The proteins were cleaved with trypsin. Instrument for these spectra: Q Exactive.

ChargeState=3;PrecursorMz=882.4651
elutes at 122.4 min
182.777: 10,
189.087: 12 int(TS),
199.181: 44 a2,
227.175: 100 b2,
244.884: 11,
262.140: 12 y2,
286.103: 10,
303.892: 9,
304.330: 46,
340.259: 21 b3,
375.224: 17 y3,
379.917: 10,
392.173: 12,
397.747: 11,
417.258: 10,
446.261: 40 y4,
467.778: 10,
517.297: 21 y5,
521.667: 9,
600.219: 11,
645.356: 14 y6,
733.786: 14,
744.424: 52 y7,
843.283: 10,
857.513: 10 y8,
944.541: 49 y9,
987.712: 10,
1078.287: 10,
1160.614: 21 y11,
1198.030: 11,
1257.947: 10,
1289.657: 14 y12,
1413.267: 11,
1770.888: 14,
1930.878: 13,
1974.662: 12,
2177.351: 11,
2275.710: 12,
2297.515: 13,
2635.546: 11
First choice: ILLLDEATSALDTESESIVQAALDK
Reliability: almost certain
Other possibilities: nothing close
Mods: none
Precursor error: +1.5 ppm
Explained intensity: 57%
Bond coverage: 12 of 24
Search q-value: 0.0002
Order taken from the database: L4-T13, S15-E16, D24-K25